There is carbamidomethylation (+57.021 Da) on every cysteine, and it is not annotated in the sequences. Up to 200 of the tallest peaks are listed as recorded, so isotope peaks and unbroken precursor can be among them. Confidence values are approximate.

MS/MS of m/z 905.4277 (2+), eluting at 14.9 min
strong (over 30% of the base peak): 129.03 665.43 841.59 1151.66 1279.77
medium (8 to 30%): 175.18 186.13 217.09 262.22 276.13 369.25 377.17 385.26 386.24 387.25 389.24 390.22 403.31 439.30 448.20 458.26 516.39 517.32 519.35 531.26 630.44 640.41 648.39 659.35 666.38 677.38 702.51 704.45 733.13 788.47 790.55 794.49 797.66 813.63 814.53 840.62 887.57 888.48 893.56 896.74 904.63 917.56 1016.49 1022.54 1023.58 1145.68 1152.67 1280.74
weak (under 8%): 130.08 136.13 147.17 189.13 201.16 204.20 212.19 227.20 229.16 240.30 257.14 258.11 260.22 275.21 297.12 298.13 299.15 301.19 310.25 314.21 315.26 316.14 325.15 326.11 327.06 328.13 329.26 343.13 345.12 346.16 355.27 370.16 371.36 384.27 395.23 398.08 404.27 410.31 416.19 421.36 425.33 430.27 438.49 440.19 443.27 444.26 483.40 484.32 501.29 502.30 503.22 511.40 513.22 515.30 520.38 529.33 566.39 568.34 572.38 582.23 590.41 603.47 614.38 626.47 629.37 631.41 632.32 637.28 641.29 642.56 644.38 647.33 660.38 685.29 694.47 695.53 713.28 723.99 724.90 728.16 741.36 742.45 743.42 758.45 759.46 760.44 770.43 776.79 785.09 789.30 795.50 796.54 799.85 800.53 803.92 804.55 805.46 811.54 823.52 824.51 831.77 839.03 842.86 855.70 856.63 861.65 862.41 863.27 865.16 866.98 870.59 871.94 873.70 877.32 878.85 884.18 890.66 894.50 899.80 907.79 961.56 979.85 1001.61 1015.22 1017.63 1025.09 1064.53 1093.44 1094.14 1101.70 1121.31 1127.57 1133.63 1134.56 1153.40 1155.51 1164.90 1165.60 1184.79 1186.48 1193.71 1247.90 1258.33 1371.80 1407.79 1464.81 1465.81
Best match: SEEGKKEEVEPETYR (confidence 0.99)
Elemental formula: C76H120N20O31 | Error: -1.1 ppm | Matched intensity: 36% | Bonds covered: 12 of 14 | Measured neutral mass: 1808.841 Da
Identified fragments:
- y_9, 1151.66
- y_10, 1279.77
- y_5, 665.43
- precursor-H2O++, 896.74
- y_13++, 797.66
- y_9 iso1, 1152.67
- y_10 iso1, 1280.74
- y_8, 1022.54
- y_6, 794.49
- y_7, 893.56
- y_12++, 733.13
- y_11++, 704.45
- b_7, 788.47
- b_2, 217.09
- b_4, 403.31
- b_6, 659.35
- y_3, 439.30
- b_8, 917.56
- y_5-NH3, 648.39
- y_10++, 640.41
- y_5 iso1, 666.38
- b_10, 1145.68
- b_4-H2O, 385.26
- y_1, 175.18
- b_9, 1016.49
- b_5, 531.26
- y_8 iso1, 1023.58
- y_6 iso1, 795.50
- a_2, 189.13
- b_7 iso1, 789.30
- b_3, 346.16
- y_7 iso1, 894.50
- b_7-H2O, 770.43
- y_12, 1464.81
- y_9-H2O, 1133.63
- y_4, 568.34
- b_9 iso1, 1017.63
- y_11, 1407.79
- Imm-Y, 136.13
- y_12 iso1, 1465.81
- b_12, 1371.80
- b_6 iso1, 660.38

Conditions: The material is from Toxoplasma gondii. Protein cleavage by trypsin. The instrument in this experiment was Orbitrap Eclipse. Fragments were measured at unit resolution, so match them within 0.5 m/z.